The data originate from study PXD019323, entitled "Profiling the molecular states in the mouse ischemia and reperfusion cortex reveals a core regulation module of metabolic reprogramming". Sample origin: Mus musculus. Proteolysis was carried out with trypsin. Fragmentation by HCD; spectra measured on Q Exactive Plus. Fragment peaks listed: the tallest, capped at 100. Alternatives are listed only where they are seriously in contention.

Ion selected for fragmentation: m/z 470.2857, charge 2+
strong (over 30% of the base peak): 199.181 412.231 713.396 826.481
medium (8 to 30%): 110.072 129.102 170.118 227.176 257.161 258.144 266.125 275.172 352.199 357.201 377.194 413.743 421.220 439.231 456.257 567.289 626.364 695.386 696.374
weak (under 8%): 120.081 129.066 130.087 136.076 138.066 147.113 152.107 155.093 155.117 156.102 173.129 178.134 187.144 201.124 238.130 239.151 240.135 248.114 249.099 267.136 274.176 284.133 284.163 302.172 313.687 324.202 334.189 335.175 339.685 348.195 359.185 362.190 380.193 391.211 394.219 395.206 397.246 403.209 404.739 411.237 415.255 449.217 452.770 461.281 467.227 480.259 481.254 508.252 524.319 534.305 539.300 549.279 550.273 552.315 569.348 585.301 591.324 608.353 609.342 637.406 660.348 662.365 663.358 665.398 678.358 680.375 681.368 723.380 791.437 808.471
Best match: LLSK(+86.04)HQK
Assignment confidence: fairly confident
Monoisotopic mass: 938.5549 Da | Matched intensity: 81% | Bonds covered: 6 of 6
Ion assignments:
- 110.072: H immonium
- 129.102: y1-H2O+
- 130.087: y1-NH3+
- 147.113: y1+
- 173.129: LS-CO internal
- 199.181: a2+
- 201.124: LS internal
- 227.176: b2+
- 238.130: HQ-CO internal
- 257.161: y2-H2O+
- 258.144: y2-NH3+
- 266.125: HQ internal
- 274.176: SK(+86.04)-CO internal
- 275.172: y2+
- 284.163: SK(+86.04)-H2O internal
- 302.172: SK(+86.04) internal
- 313.687: y4++
- 324.202: b5-H2O++
- 348.195: y5-H2O++
- 352.199: K(+86.04)H internal
- 357.201: y5++
- 394.219: y3-H2O+
- 395.206: y3-NH3+
- 397.246: LSK(+86.04)-H2O internal
- 404.739: y6-H2O++
- 412.231: y3+
- 413.743: y6++
- 415.255: LSK(+86.04) internal
- 421.220: SK(+86.04)H-H2O internal
- 439.231: SK(+86.04)H internal
- 461.281: precursor-H2O++
- 480.259: K(+86.04)HQ internal
- 552.315: LSK(+86.04)H internal
- 567.289: SK(+86.04)HQ internal
- 608.353: y4-H2O+
- 609.342: y4-NH3+
- 626.364: y4+
- 637.406: a5+
- 665.398: b5+
- 695.386: y5-H2O+
- 696.374: y5-NH3+
- 713.396: y5+
- 808.471: y6-H2O+
- 826.481: y6+